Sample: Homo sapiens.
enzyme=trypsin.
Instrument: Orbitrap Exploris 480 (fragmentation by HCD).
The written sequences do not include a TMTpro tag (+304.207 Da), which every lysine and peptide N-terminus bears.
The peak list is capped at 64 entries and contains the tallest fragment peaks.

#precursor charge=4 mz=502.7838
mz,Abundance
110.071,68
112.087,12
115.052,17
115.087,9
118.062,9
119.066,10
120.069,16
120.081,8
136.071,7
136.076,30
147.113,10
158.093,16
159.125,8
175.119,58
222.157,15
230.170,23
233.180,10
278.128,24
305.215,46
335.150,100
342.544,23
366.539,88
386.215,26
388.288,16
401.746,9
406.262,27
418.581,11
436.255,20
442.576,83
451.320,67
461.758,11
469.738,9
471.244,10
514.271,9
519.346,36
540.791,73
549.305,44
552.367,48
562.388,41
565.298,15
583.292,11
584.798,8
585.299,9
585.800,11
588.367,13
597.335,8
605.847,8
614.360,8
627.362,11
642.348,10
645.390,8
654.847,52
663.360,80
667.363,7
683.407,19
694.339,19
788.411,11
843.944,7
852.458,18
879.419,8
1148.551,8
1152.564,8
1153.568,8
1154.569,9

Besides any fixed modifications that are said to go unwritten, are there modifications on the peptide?
None.

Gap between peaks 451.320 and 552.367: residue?
Subtraction gives 101.047, which matches the residue mass of threonine (T) (101.048).

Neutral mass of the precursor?
It comes to 2007.106 Da, via (m/z − 1.00728) × 4.

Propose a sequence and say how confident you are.
RTTRYDIDMTK (0.99)

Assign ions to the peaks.
112.087 [immonium R-NH3], 136.076 [immonium Y], 305.215 [cleaved tag], 366.539 [b6 3+], 401.746 [b4-NH3 2+], 442.576 [b8 3+], 451.320 [y1], 540.791 [b6-NH3 2+], 549.305 [b6 2+], 552.367 [y2], 597.335 [b7-NH3 2+], 605.847 [b7 2+], 654.847 [b8-NH3 2+], 663.360 [b8 2+], 683.407 [y3]

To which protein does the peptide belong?
NADH dehydrogenase [ubiquinone] iron-sulfur protein 8, mitochondrial (NDUFS8, O00217), residues 139 to 149.